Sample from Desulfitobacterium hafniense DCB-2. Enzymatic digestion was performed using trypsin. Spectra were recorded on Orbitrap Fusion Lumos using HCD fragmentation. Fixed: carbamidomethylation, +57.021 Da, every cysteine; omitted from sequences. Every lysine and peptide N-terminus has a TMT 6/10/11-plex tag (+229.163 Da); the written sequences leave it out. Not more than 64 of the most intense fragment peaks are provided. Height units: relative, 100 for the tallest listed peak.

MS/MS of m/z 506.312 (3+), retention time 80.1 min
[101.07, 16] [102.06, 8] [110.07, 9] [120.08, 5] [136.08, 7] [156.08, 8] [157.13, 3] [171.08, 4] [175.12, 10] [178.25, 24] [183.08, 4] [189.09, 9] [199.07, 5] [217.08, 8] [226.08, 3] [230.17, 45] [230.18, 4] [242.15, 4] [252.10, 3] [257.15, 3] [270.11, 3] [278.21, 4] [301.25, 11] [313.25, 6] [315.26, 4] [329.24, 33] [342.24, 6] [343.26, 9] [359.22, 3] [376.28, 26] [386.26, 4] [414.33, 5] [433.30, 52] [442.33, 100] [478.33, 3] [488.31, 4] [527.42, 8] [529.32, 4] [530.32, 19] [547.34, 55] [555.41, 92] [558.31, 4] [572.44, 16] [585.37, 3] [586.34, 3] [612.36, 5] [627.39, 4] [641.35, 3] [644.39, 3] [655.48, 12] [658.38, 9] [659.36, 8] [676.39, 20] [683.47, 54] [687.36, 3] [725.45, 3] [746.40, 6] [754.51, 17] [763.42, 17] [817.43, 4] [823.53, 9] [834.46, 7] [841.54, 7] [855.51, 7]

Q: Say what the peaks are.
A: 376.28 = y1 +K; 433.30 = y2 +G; 547.34 = y3 +N; 676.39 = y4 +E; 763.42 = y5 +S; 834.46 = y6 +A; 329.24 = b1 +V; 442.33 = b2 +L; 555.41 = b3 +L; 683.47 = b4 +Q; 754.51 = b5 +A; 841.54 = b6 +S; 530.32 = y3-NH3; 658.38 = y4-H2O; 659.36 = y4-NH3; 746.40 = y5-NH3; 817.43 = y6-NH3; 823.53 = b6-H2O; 301.25 = a1; 414.33 = a2; 527.42 = a3; 655.48 = a4; 189.09 = int SE-CO; 199.07 = int SE-H2O; 217.08 = int SE; 242.15 = int LQ; 101.07 = immonium Q; 102.06 = immonium E; 230.17 = intact tag

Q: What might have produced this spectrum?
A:
1) VLLQASENGK | 0.99

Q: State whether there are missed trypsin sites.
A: It has none.

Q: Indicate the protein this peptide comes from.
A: D-lactate dehydrogenase (cytochrome) (Dhaf_3228, B8G1J4), residues 818 to 827.

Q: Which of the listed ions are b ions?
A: b1, b2, b3, b4, b5 and b6.

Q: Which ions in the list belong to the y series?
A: y1, y2, y3, y4, y5 and y6.